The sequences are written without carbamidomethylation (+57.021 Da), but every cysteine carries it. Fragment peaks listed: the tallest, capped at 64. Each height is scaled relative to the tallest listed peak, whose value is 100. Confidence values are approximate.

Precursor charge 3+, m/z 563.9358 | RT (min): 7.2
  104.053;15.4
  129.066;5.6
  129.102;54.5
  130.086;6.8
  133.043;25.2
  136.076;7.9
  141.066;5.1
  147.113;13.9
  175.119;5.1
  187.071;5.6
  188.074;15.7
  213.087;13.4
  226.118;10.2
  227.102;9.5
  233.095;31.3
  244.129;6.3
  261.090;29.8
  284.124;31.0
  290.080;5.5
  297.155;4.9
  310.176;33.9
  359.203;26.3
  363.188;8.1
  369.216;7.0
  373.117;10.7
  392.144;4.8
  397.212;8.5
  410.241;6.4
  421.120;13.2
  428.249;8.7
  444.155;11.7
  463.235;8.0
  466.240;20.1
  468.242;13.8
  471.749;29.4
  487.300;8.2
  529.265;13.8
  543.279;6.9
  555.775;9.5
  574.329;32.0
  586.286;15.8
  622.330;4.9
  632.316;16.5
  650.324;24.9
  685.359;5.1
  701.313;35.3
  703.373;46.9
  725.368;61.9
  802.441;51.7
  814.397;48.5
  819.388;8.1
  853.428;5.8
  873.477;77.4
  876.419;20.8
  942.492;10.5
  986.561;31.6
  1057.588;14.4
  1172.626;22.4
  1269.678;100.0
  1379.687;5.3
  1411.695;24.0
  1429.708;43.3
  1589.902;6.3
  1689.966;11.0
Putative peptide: MECPDALAVESKPSR
Est. probability: 0.99
Mods: only the fixed ones
Theoretical neutral mass: 1688.7862 Da
Error: -0.4 ppm
Precursor neutral mass: 1688.786 Da
Stretches of unproven order: M1-E2, D5-A6, P13-S14
Assigned peaks: 104.053 Imm-M, 133.043 Imm-C(cam), 175.119 y1, 187.071 internal DA, 213.087 internal PD, 233.095 a2, 261.090 b2, 284.124 internal PDA, 290.080 internal EC, 359.203 y3, 373.117 internal CPD, 421.120 b3, 444.155 internal CPDA, 468.242 internal PDALA, 487.300 y4, 574.329 y5, 685.359 y6-H2O, 703.373 y6, 802.441 y7, 873.477 y8, 986.561 y9, 1172.626 y11, 1269.678 y12, 1411.695 y13-H2O, 1429.708 y13

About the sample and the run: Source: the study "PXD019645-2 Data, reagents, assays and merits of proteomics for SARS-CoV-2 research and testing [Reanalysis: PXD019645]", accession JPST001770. Protease for the digest: trypsin. MS instrument: Orbitrap Fusion Lumos.